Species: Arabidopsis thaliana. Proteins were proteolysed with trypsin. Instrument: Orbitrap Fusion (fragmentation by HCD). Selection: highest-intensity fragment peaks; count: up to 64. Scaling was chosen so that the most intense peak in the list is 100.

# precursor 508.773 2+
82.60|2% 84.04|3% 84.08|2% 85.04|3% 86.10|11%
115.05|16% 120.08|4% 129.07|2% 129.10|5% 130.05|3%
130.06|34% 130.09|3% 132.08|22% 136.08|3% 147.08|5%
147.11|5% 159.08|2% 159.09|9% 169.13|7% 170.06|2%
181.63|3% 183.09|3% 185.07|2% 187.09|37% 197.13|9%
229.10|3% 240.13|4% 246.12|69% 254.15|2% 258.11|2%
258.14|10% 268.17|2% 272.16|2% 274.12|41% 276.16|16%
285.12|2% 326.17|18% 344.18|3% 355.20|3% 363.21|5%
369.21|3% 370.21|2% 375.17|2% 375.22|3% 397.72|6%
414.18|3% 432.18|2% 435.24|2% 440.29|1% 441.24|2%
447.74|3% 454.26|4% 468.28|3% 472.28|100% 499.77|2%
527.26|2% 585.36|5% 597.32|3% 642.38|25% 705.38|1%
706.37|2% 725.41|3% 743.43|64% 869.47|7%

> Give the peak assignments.
- 84.04: immonium E-H2O
- 84.08: immonium K-NH3
- 86.10: immonium L/I
- 129.10: y1-H2O
- 130.09: y1-NH3
- 147.11: y1
- 159.08: TG internal
- 159.09: immonium W
- 169.13: PV-CO internal
- 197.13: PV internal
- 246.12: a2
- 254.15: TGI-H2O internal
- 258.14: y2-H2O
- 268.17: GIP internal
- 272.16: TGI internal
- 274.12: b2
- 276.16: y2
- 326.17: PVE internal
- 363.21: y7-H2O++
- 369.21: TGIP internal
- 375.17: b3
- 375.22: y3
- 414.18: b4-H2O
- 432.18: b4
- 454.26: y4-H2O
- 472.28: y4
- 499.77: p-H2O++
- 527.26: b5-H2O
- 585.36: y5
- 642.38: y6
- 725.41: y7-H2O
- 743.43: y7

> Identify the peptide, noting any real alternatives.
SWTGIPVEK [0.99]

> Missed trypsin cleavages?
No, none.

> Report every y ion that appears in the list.
y1, y2, y3, y4, y5, y6 and y7.

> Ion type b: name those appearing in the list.
b2, b3 and b4.

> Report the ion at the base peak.
The annotation at m/z 472.28 is y4, which stands for the last 4 residues (PVEK), charge 1+.